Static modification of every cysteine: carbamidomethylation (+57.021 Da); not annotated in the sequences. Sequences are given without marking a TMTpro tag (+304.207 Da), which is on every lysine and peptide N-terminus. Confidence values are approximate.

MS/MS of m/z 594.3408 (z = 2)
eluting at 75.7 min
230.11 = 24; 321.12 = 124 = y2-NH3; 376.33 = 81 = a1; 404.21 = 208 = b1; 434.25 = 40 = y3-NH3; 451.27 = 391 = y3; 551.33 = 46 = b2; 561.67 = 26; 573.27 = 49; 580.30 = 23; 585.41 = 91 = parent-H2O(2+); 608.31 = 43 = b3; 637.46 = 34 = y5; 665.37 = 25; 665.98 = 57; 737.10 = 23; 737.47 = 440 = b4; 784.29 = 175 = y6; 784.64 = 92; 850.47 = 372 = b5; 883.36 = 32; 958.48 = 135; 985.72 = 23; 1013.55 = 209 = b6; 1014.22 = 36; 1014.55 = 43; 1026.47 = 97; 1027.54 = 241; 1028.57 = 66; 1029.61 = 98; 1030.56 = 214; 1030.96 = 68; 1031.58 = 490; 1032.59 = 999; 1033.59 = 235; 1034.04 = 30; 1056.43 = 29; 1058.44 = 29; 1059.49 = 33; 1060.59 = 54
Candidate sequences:
#1 VFGELYR (confident)
Elemental formula: C50[13C]7H87N11[15N]2O14; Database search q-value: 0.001; Precursor neutral mass: 1186.667 Da; Order taken from the database: none

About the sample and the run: Sample species: Streptomyces formicae. Sample conditions: material: whole-cell biomass; medium: SFM agar; time: 5 days growth. The digesting enzyme was trypsin. MS instrument: Orbitrap Eclipse | fragmentation: CID. Fragment m/z values are accurate only to about 0.5.